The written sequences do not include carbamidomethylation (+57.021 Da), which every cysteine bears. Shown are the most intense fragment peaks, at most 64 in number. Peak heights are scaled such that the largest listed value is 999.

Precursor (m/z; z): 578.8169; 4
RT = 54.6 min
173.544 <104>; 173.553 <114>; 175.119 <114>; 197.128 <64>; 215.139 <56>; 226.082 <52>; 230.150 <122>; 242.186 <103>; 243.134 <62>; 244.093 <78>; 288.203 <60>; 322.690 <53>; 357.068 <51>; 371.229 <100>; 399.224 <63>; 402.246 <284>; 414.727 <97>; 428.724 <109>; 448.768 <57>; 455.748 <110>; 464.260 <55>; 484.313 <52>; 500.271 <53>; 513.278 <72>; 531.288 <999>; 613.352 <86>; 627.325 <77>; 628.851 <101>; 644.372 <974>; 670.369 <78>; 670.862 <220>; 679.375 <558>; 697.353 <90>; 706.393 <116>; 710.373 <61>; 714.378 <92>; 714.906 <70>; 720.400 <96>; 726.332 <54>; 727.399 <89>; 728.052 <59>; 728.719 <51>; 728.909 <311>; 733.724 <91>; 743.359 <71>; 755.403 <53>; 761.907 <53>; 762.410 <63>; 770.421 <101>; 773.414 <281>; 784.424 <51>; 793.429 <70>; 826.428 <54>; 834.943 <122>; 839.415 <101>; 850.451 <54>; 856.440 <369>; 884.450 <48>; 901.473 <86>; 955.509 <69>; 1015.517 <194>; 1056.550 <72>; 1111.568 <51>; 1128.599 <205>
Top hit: IKELENEVTKLNQELENLR
Match probability: 0.99
Formula: C99H170N28O35; Precursor mass error: +0.1 ppm; Source protein: Bone marrow stromal antigen 2 (Bst2, Q8R2Q8); Residues: 121-139; Species: Mus musculus; Measured neutral mass: 2311.238 Da
Peak assignments: 175.119 is y1; 215.139 is internal-EL-28; 226.082 is internal-EN-18; 230.150 is internal-TK; 242.186 is b2; 243.134 is internal-EL; 244.093 is internal-EN; 288.203 is y2; 322.690 is y5^2; 371.229 is b3; 402.246 is y3; 428.724 is b7^2; 484.313 is b4; 500.271 is internal-KELE; 513.278 is y4-18; 531.288 is y4; 613.352 is b5; 628.851 is y10^2; 644.372 is y5; 670.369 is y11-18^2; 670.862 is y11-17^2; 679.375 is y11^2; 706.393 is b12^2; 710.373 is b6-17; 720.400 is y12-17^2; 727.399 is b6; 728.909 is y12^2; 733.724 is y18^3; 755.403 is y6-18; 761.907 is b13-17^2; 762.410 is b13-17^2 iso1; 770.421 is b13^2; 773.414 is y6; 784.424 is y13-18^2; 793.429 is y13^2; 826.428 is b14-17^2; 834.943 is b14^2; 839.415 is b7-17; 850.451 is y14^2; 856.440 is b7; 884.450 is y7-17; 901.473 is y7; 955.509 is b8; 1015.517 is y8; 1056.550 is b9; 1111.568 is y9-17; 1128.599 is y9

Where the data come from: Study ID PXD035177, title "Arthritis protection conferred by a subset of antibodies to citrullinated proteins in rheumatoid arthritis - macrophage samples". The biological source of the sample is Mus musculus. The sample: material: macrophage protein extract; treatment: LPS stimulation overnight; dose: 500 ng/ml LPS; extract: immunoprecipitation with biotinylated monoclonal antibody. Digested with trypsin. MS2 spectra: HCD, acquired on Orbitrap Fusion Lumos.